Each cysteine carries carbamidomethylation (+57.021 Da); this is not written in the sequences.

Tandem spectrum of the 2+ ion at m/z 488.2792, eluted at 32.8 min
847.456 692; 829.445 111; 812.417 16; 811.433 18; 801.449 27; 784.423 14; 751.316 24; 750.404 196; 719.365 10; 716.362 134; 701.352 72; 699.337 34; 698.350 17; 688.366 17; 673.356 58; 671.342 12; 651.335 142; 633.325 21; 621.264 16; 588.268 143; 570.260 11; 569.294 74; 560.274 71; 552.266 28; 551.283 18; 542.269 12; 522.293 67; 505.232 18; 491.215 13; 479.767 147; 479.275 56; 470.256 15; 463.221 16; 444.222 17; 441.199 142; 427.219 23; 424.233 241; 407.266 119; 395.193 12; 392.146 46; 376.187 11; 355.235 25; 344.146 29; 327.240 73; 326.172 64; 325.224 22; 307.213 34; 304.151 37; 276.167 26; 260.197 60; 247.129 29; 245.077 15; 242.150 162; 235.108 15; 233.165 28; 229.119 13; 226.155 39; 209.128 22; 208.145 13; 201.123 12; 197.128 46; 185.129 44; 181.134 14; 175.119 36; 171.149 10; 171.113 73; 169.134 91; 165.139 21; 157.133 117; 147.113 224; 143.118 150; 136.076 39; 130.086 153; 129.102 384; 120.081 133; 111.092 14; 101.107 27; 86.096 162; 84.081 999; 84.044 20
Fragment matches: imm. E-H2O = 84.044, imm. K-NH3 = 84.081, imm. L/I = 86.096, a1 = 101.107, imm. F = 120.081, y1-H2O = 129.102, y1-NH3 = 130.086, y1 = 147.113, int(PV-CO) = 169.134, int(PV) = 197.128, int(VE-CO) = 201.123, b2-H2O = 208.145, b2-NH3 = 209.128, b2 = 226.155, int(VE) = 229.119, int(ED) = 245.077, y2 = 260.197, b3-H2O = 307.213, b3 = 325.224, y5^2 = 326.172, int(VED) = 344.146, int(DFL) = 376.187, int(EDF) = 392.146, y3 = 407.266, y7^2 = 424.233, int(PVED) = 441.199, prec-H2O^2 = 479.275, prec-NH3^2 = 479.767, int(VEDF) = 491.215, int(EDFL) = 505.232, y4 = 522.293, b5-H2O = 551.283, b5-NH3 = 552.266, b5 = 569.294, int(PVEDF) = 588.268, y5-H2O = 633.325, y5 = 651.335, a6 = 688.366, b6-H2O = 698.350, b6-NH3 = 699.337, int(PVEDFL) = 701.352, b6 = 716.362, y6 = 750.404, a7 = 801.449, b7-H2O = 811.433, b7-NH3 = 812.417, b7 = 829.445, y7 = 847.456
Peptide matches:
* KPVEDFLK (99%)
Modifications: none
Monoisotopic mass: 974.5437 Da
Explained intensity: 81%
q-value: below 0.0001
Protein match: Complex III subunit II (KIW84_070535, A0A9D4VI25)
Taxon: Pisum sativum

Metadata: organism=Lathyrus oleraceus. The sample: material: chloroplast membrane fraction; extract: sucrose gradient membrane fraction, in-gel tryptic digest. Protein cleavage by trypsin. Acquisition was done on Orbitrap Eclipse.